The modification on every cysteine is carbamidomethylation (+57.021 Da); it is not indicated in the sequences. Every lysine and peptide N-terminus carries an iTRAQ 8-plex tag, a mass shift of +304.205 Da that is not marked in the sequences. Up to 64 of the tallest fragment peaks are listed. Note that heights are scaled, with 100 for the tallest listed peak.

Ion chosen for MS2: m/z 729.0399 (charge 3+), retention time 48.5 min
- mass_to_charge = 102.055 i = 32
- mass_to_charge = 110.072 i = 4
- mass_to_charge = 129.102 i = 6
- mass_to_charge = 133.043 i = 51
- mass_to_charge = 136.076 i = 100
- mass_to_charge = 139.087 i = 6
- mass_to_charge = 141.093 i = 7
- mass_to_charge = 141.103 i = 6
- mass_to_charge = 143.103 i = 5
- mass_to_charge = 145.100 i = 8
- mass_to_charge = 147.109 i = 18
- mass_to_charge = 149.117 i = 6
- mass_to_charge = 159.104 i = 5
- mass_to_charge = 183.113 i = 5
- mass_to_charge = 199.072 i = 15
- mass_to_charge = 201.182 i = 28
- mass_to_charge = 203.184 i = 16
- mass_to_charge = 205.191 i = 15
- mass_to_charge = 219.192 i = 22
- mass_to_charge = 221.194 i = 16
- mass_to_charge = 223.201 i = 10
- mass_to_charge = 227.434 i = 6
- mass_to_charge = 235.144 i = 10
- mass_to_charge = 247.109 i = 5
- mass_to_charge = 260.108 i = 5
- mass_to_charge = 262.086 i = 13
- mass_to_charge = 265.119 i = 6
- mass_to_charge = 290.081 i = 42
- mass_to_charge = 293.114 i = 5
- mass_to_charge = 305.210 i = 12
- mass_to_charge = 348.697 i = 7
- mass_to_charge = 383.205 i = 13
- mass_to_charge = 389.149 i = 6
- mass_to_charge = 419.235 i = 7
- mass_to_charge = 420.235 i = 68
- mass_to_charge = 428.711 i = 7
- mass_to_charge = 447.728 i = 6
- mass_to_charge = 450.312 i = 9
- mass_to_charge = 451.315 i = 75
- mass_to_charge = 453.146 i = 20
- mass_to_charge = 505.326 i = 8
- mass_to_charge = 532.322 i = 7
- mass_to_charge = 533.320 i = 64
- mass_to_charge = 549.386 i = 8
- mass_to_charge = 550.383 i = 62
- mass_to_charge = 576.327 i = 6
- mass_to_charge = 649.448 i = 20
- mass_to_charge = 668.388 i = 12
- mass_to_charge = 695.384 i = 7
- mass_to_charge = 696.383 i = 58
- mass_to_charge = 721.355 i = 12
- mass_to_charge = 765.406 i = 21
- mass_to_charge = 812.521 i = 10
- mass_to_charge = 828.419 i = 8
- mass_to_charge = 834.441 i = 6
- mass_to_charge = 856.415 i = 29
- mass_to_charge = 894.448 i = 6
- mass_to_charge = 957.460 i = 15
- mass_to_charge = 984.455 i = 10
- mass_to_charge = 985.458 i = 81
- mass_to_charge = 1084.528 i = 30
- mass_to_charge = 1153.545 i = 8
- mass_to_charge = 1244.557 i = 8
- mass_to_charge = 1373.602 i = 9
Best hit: DIYCEVCEYVVK
Estimated probability: 0.99
Competing matches: none
Formula: C83[13C]14H153N21[15N]2O29S2; Calculated monoisotopic mass: 2184.1056 Da; Bonds covered: 11 of 11; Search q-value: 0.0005; Specificity: one end was not made by the enzyme
What each peak is:
y1: 451.315
y2: 550.383
y3: 649.448
y4: 812.521
b1: 420.235
b2: 533.320
b3: 696.383
b4: 856.415
b5: 985.458
b6: 1084.528
b7: 1244.557
b8: 1373.602
a2: 505.326
a3: 668.388
a4: 828.419
a5: 957.460
int(VC): 260.108
int(CE-CO): 262.086
int(EY-CO): 265.119
int(CE): 290.081
int(EY): 293.114
int(CEV): 389.149
immonium E: 102.055
immonium C(cam): 133.043
immonium Y: 136.076
cleaved tag: 305.210

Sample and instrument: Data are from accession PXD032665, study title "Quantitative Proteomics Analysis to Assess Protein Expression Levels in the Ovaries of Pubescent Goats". The biological source of the sample is Capra hircus. Sample conditions: strain: Anhui white goat; material: ovary; itraq mix: prepubertal and pubertal ovaries. Protease: trypsin. Measurements were performed with Q Exactive HF as the instrument.